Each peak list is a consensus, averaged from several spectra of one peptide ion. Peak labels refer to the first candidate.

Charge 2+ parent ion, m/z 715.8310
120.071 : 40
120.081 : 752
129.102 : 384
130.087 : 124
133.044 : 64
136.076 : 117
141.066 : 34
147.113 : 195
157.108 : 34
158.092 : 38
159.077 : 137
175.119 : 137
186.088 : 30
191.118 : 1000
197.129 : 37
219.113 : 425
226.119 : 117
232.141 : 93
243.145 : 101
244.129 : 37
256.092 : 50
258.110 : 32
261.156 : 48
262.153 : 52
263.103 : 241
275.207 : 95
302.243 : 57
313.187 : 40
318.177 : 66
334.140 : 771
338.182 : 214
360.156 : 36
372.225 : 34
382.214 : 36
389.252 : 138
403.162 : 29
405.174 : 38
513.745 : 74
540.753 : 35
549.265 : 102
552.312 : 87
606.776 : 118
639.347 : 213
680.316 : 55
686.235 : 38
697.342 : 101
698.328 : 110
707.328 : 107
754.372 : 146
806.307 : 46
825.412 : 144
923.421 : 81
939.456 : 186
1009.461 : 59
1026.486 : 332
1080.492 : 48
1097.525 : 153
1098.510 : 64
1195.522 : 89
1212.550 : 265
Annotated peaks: {"y1 +K": 147.113, "y2 +K": 275.207, "y3 +N": 389.252, "y4 +Y": 552.312, "y5 +S": 639.347, "y6 +D": 754.372, "y7 +A": 825.412, "y8 +N": 939.456, "y9 +S": 1026.486, "y9++": 513.745, "y10 +A": 1097.525, "y10++": 549.265, "y11 +D": 1212.550, "y11++": 606.776, "y12++ +F": 680.316, "b2 +AF": 219.113, "b3 +D": 334.140, "b4 +A": 405.174, "y1-H2O": 129.102, "y1-NH3": 130.087, "y3-NH3": 372.225, "y9-NH3": 1009.461, "y10-NH3": 1080.492, "y10-NH3++": 540.753, "y11-NH3": 1195.522, "a2": 191.118, "int(AS-H2O)": 141.066, "int(NA-CO)": 158.092, "int(AS)": 159.077, "int(NA)": 186.088, "int(NK)": 243.145, "int(FD)": 263.103, "Imm-F": 120.081, "Imm-Y": 136.076, "y10 13C": 1098.510}
Potential peptides:
1. AFDASNADSYNKK [high]
Formula: C61H91N17O23; Calculated monoisotopic mass: 1429.6474 Da; Backbone bonds with an ion: 12 of 12; Stretches of unproven order: none

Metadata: organism=Escherichia coli. Fragmentation by HCD.